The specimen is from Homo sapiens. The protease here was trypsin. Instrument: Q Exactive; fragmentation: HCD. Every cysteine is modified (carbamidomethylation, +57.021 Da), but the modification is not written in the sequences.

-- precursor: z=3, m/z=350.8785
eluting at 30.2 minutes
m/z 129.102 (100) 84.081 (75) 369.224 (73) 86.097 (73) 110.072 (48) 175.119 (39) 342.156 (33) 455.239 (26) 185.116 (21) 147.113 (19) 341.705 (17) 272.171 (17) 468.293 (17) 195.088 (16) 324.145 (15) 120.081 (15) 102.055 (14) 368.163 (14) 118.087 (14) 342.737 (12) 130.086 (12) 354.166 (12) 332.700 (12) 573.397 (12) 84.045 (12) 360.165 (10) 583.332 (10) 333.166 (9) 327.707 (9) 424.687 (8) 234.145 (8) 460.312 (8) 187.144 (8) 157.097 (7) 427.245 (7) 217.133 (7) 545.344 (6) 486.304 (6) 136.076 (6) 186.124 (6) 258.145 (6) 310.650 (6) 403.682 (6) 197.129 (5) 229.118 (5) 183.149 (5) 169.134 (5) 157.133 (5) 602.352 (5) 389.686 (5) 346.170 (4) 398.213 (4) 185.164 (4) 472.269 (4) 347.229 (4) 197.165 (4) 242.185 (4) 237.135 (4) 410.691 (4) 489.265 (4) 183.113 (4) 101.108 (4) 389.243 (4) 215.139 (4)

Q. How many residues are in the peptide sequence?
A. 9 residues.

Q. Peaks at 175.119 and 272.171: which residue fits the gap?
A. The spacing comes out at 97.052. That corresponds to proline (P), residue mass 97.053.

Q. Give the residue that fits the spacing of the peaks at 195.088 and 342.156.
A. Delta = 147.068; match: phenylalanine (F) (residue mass 147.068).

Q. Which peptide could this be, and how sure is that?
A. HGFLKVPPR
How sure: confident, 99%

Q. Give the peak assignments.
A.
y1: 175.119
y2: 272.171
y3: 369.224
y3++: 185.116
y4: 468.293
b2: 195.088
b3: 342.156
b4: 455.239
b5: 583.332
b6++: 341.705
b3-H2O: 324.145
b6-H2O++: 332.700
a4: 427.245
int(VP-CO): 169.134
int(VP): 197.129
int(LK): 242.185
Imm-K-NH3: 84.081
Imm-L/I: 86.097
Imm-K: 101.108
Imm-H: 110.072
Imm-F: 120.081